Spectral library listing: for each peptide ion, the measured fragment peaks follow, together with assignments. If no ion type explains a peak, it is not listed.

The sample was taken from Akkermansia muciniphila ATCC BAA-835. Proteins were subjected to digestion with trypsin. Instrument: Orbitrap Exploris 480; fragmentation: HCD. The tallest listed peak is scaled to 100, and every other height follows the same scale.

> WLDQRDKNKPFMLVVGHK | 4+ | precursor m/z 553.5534
peak(110.071, 42) [imm H]
peak(129.102, 45) [y1-H2O]
peak(130.086, 15) [y1-NH3]
peak(147.113, 26) [y1]
peak(159.092, 100) [imm W]
peak(245.129, 14) [PF internal]
peak(272.176, 41) [a2]
peak(341.193, 24) [y3]
peak(440.262, 59) [y4]
peak(514.292, 32) [y9++]
peak(539.332, 53) [y5]
peak(549.295, 50) [precursor-NH3++++]
peak(549.545, 43) [precursor-NH3++++ M+1]
peak(599.671, 44) [y15+++]
peak(638.013, 58) [y16+++]
peak(652.416, 38) [y6]
peak(675.708, 62) [y17+++]
peak(783.455, 22) [y7]
peak(828.422, 16) [b13-NH3++]
peak(1027.576, 26) [y9]
P(correct): 99%

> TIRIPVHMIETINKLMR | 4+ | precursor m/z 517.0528
peak(104.053, 12) [imm M]
peak(110.071, 76) [imm H]
peak(175.119, 19) [y1]
peak(187.144, 14) [a2]
peak(217.137, 23) [MI-CO internal]
peak(245.132, 11) [MI internal]
peak(291.190, 13) [b5++]
peak(306.160, 37) [y2]
peak(409.256, 76) [b7++]
peak(419.244, 75) [y3]
peak(462.584, 31) [y11+++]
peak(474.776, 63) [b8++]
peak(484.325, 23) [b4]
peak(512.792, 26) [precursor-NH3++++]
peak(513.044, 48) [precursor-NH3++++ M+1]
peak(531.320, 27) [b9++]
peak(547.339, 36) [y4]
peak(550.809, 11) [y9-NH3++]
peak(559.325, 22) [y9++]
peak(595.840, 64) [b10++]
peak(624.843, 33) [y10++]
peak(637.358, 69) [b11-H2O++]
peak(644.350, 16) [y5-NH3]
peak(646.364, 45) [b11++]
peak(652.452, 30) [a6]
peak(661.383, 69) [y5]
peak(680.445, 100) [b6]
peak(693.380, 16) [y11++]
peak(693.878, 17) [y11++ M+1]
peak(757.437, 31) [y6-NH3]
peak(817.501, 18) [b7]
peak(875.515, 16) [y7]
peak(1004.560, 20) [y8]
P(correct): 99%

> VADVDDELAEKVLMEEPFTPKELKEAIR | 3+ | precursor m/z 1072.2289
peak(143.118, 20) [a2]
peak(171.113, 22) [b2]
peak(175.119, 23) [y1]
peak(286.140, 64) [b3]
peak(357.214, 26) [EKV internal]
peak(542.330, 54) [y9++]
peak(592.855, 24) [y10++]
peak(714.915, 100) [y12++]
peak(744.301, 18) [b7]
peak(779.441, 19) [y13++]
peak(857.393, 17) [b8]
peak(909.479, 18) [y15++]
peak(966.017, 18) [y16++]
peak(966.520, 28) [y16++ M+1]
peak(977.183, 28) [y25+++]
peak(1039.202, 16) [y27+++]
peak(1039.533, 44) [y27+++ M+1]
peak(1057.509, 17) [b19-H2O++]
peak(1066.218, 31) [precursor-H2O+++]
peak(1079.609, 26) [y18++]
peak(1083.652, 79) [y9]
peak(1144.132, 28) [y19++]
peak(1179.642, 46) [y20++]
peak(1184.695, 16) [y10]
peak(1236.186, 26) [y21++]
peak(1300.709, 17) [y22++]
peak(1358.224, 17) [y23++]
peak(1358.717, 38) [y23++ M+1]
peak(1415.736, 39) [y24++]
peak(1428.821, 45) [y12]
P(correct): 99%